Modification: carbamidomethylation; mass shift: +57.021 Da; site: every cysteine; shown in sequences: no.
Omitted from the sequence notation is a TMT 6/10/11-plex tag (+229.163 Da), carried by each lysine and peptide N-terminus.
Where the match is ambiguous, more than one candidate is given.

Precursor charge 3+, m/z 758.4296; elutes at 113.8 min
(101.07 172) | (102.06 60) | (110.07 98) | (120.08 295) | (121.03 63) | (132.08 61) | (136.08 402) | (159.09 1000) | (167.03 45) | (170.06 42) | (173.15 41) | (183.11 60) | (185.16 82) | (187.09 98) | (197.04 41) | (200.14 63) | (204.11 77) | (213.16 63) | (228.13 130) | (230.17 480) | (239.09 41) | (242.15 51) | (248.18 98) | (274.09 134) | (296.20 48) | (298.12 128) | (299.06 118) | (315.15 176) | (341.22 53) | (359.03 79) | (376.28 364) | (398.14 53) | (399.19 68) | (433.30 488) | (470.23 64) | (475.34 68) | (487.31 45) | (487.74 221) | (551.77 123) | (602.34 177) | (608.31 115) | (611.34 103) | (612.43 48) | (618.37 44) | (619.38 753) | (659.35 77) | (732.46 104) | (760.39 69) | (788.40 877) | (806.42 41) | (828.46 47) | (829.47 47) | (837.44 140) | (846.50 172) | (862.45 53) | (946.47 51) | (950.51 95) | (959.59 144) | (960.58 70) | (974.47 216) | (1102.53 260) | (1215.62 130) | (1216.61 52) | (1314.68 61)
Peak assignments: 376.28 y1+ | 433.30 y2+ | 619.38 y3+ | 732.46 y4+ | 846.50 y5+ | 959.59 y6+ | 487.31 b3+ | 602.34 b4+ | 659.35 b5+ | 788.40 b6+ | 974.47 b7+ | 1102.53 b8+ | 1215.62 b9+ | 1314.68 b10+ | 829.47 y5-NH3+ | 185.16 int IV-CO | 200.14 int LN-CO | 213.16 int IV | 228.13 int LN | 242.15 int QI | 315.15 int WQ | 341.22 int QIV | 101.07 Q immonium | 102.06 E immonium | 159.09 W immonium | 230.17 whole tag
Candidate peptides:
- GLSDGEWQIVLNIWGK [toss-up, 50%]
- GLSDGEWQLVLNIWGK [toss-up, 50%]

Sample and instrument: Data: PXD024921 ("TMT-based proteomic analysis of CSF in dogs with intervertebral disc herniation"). Sample from Canis lupus familiaris. Recorded for this sample: material: cerebrospinal fluid; multiplexed groups: intervertebral disc herniation and healthy control, with pooled internal standard. The peptides come from proteins digested with trypsin. Instrument = Q Exactive Plus.